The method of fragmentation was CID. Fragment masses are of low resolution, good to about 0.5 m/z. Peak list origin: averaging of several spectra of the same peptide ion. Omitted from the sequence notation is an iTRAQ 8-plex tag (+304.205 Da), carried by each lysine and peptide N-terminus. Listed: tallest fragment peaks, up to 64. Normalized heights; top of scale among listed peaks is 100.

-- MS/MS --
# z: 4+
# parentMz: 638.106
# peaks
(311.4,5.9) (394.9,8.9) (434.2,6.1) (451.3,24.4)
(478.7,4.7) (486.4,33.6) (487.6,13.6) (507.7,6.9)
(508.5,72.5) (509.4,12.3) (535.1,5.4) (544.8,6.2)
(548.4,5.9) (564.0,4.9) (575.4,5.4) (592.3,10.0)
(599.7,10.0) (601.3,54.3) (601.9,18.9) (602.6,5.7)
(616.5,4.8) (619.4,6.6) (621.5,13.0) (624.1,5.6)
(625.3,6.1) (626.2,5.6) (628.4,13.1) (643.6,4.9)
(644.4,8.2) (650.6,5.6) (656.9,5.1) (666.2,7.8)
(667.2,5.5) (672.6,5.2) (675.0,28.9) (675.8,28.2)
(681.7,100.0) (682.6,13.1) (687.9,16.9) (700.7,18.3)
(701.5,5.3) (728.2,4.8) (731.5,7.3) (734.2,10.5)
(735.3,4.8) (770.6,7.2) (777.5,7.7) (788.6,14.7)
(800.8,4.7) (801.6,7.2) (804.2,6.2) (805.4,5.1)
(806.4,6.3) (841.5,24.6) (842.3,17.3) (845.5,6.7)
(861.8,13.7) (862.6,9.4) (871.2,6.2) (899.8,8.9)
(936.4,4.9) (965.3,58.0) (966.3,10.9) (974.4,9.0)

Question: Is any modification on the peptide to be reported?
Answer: Nope.

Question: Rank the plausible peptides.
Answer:
  ETGPDGLNIADNVSQLIGK - 0.99

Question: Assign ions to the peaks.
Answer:
m/z 508.5: y2
m/z 965.3: b16++
m/z 601.3: b9++
m/z 675.0: y10++
m/z 451.3: y1
m/z 788.6: y12++
m/z 621.5: y3
m/z 509.4: y2 isotope
m/z 592.3: b3
m/z 974.4: b7
m/z 899.8: b15-H2O++
m/z 731.5: y11++
m/z 434.2: b1